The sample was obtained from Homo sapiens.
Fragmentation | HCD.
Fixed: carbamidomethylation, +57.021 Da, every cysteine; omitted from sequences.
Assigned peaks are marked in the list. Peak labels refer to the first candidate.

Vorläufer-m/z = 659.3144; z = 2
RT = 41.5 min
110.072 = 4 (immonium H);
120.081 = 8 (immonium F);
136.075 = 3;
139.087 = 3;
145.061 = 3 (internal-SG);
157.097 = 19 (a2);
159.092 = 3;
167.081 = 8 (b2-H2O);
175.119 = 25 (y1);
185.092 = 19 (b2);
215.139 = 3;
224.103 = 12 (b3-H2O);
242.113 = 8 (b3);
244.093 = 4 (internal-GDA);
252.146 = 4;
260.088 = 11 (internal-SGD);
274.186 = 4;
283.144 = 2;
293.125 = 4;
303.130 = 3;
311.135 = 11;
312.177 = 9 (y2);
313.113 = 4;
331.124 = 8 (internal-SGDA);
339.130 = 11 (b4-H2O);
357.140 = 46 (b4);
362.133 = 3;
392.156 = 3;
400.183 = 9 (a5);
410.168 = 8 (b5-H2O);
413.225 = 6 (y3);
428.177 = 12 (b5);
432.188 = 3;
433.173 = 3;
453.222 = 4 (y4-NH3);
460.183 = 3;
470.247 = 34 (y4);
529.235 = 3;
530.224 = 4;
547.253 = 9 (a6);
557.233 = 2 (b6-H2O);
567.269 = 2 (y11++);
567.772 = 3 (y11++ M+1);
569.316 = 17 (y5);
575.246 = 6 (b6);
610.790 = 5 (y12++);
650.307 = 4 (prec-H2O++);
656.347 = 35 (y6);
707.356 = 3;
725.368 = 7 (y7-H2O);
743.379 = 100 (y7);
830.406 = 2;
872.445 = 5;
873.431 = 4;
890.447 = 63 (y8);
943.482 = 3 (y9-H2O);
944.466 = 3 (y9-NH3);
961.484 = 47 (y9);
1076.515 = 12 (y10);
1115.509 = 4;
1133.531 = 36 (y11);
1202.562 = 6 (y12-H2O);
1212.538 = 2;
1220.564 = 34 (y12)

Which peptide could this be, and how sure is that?
PSGDAFSSVGTHR
Probability correct: 99%
Next best: none

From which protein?
Ceramide transfer protein (CERT1, Q9Y5P4), residues 354 to 366.